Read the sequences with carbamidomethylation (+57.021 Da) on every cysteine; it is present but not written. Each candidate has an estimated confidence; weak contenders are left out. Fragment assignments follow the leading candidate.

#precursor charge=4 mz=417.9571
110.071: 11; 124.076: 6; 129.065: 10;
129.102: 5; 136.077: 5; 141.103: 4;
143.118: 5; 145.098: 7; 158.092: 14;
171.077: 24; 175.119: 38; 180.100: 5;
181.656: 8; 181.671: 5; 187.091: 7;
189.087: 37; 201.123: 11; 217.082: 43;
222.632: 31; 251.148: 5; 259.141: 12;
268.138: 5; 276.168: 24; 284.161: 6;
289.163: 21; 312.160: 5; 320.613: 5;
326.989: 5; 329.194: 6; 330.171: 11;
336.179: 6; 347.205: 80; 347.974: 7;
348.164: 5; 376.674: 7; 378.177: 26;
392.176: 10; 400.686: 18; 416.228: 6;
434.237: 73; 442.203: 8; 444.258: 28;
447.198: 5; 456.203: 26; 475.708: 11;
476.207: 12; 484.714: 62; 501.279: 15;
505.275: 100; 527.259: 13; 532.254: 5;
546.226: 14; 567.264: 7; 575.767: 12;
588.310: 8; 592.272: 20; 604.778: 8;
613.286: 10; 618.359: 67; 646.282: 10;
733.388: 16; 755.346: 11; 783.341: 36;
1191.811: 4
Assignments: 175.119 y1+, 276.168 y2+, 347.205 y3+, 444.258 y4+, 222.632 y4++, 501.279 y5+, 588.310 y6+, 217.082 b2+, 646.282 b6+, 783.341 b7+, 392.176 b7++, 456.203 b8++, 484.714 b9++, 613.286 b12++, 158.092 y1-NH3+, 259.141 y2-NH3+, 329.194 y3-H2O+, 447.198 b8-H2O++, 475.708 b9-H2O++, 532.254 b10-H2O++, 575.767 b11-H2O++, 189.087 a2+, 755.346 a7+, 201.123 internal IS, 110.071 imm H, 476.207 b9-H2O++ isotope
Proposed sequence: SEDRTGHQGISGPATR
How sure: confident, 99%
Modifications: none | Calculated monoisotopic mass: 1667.7976 Da | Error: +1.0 ppm | Explained intensity: 50% | Cleavages seen: 11 of 15 | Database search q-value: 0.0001 | Organism: Mycobacterium tuberculosis | Neutral mass: 1667.799 Da | Order not shown by the fragments: S1-E2, D3-G6
Likely also present: TDLAGTTR [z=2] - 434.237 y4+, 505.275 y5+, 618.359 y6+, 733.388 y7+

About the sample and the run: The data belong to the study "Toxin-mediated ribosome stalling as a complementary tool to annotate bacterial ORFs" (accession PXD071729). The sample was sourced from Mycobacterium tuberculosis H37Rv. Protease for the digest: trypsin. Which instrument? Orbitrap Eclipse.